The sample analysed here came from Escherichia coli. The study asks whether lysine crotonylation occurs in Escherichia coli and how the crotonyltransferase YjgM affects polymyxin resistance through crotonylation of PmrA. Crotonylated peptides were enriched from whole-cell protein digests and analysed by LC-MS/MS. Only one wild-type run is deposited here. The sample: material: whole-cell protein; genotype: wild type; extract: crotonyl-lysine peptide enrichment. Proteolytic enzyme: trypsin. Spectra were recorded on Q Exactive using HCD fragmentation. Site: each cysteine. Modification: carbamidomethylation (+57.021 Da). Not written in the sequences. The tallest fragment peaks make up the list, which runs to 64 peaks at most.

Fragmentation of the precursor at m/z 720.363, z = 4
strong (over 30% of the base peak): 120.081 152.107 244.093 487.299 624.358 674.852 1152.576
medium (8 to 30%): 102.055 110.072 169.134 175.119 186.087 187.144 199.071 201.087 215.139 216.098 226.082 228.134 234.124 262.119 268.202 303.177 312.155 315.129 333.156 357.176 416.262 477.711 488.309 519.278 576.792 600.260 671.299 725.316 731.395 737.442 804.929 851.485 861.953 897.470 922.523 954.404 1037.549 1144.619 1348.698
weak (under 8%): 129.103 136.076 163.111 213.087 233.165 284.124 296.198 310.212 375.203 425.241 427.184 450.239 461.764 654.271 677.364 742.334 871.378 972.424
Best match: NELNEAAETLANFLK(cr)DDANIHAIQR (very high)
Modifications: crotonylation on K15
Elemental formula: C124H196N36O43
Monoisotopic mass: 2877.4257 Da
Species: Escherichia coli
Order taken from the database: N1-E2, N4-E5
Marked peaks:
m/z 624.358: y5
m/z 120.081: imm. F
m/z 244.093: b2
m/z 674.852: y11²⁺
m/z 487.299: y4
m/z 1152.576: y10
m/z 731.395: y12²⁺
m/z 216.098: a2
m/z 357.176: b3
m/z 416.262: y3
m/z 303.177: y2
m/z 175.119: y1
m/z 102.055: imm. E
m/z 576.792: y10²⁺
m/z 1037.549: y9
m/z 1348.698: y11
m/z 922.523: y8
m/z 186.087: int(AN)
m/z 234.124: int(NF-CO)
m/z 226.082: b2-H2O
m/z 851.485: y7
m/z 804.929: y13²⁺
m/z 315.129: int(NEA)
m/z 737.442: y6
m/z 333.156: int(ANF)
m/z 861.953: y14²⁺
m/z 262.119: int(NF)
m/z 725.316: b7-NH3
m/z 519.278: y9²⁺
m/z 312.155: int(K(cr)D)
m/z 897.470: y15²⁺
m/z 228.134: int(LN)
m/z 671.299: b6
m/z 600.260: b5
m/z 187.144: int(TL-CO)
m/z 201.087: int(EA)
m/z 215.139: int(TL)
m/z 110.072: imm. H
m/z 871.378: b8
m/z 310.212: int(LK(cr))
m/z 375.203: int(NFL)
m/z 742.334: b7
m/z 972.424: b9
m/z 427.184: int(K(cr)DD)
m/z 654.271: b6-NH3
m/z 425.241: int(LK(cr)D)
m/z 461.764: y8²⁺
m/z 450.239: y11³⁺